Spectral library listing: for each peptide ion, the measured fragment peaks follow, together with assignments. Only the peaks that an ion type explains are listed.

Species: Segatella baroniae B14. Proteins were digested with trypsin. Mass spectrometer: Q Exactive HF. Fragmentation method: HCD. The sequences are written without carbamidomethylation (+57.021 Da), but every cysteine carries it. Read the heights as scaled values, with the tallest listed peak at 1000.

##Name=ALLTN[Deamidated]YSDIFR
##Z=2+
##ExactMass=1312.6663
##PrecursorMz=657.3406
No.	m/z	Int.	annotation
1	1129.553	314	y_9
2	1111.535	60	y_9-H2O
3	1016.470	1000	y_8
4	999.443	60	y_8-NH3
5	998.460	71	y_8-H2O
6	915.421	840	y_7
7	897.411	48	y_7-H2O
8	800.393	667	y_6
9	637.331	442	y_5
10	612.814	21	y_10-H2O²⁺
11	556.280	61	y_9-H2O²⁺
12	550.299	91	y_4
13	508.738	53	y_8²⁺
14	435.272	260	y_3
15	399.257	62	b_4
16	381.250	25	b_4-H2O
17	366.126	23	int N[Deamidated]YS
18	328.223	28	int LLT
19	322.186	81	y_2
20	305.160	41	y_2-NH3
21	298.212	124	b_3
22	251.102	40	int YS
23	227.175	29	int LL
24	215.139	166	int LT
25	199.180	43	int LL-CO
26	197.129	51	int LT-H2O
27	187.144	137	int LT-CO
28	185.128	764	b_2
29	175.119	146	y_1
30	158.092	25	y_1-NH3
31	157.134	724	a_2
32	136.076	180	immonium Y
33	120.081	105	immonium F
How sure: very high, 99%